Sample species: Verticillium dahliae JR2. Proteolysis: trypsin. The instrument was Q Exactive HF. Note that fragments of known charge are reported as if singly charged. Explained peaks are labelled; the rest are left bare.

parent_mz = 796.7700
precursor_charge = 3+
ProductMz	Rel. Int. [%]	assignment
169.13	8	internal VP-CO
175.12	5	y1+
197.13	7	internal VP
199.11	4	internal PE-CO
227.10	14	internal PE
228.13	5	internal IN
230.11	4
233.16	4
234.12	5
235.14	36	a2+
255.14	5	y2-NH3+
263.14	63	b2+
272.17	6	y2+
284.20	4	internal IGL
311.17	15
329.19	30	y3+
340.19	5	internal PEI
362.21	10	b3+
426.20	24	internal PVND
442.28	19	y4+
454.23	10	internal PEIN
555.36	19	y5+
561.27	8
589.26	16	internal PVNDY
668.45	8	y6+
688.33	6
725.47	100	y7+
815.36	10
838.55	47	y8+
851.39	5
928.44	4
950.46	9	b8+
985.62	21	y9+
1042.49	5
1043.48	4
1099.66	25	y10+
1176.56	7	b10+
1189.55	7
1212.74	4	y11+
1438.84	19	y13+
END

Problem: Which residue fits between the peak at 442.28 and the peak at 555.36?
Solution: With a residue mass of 113.08, leucine or isoleucine (L/I) matches the gap of 113.08.

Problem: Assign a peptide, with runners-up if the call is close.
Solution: VYVPVNDYPEINFIGLLIGPR
ID confidence: near certain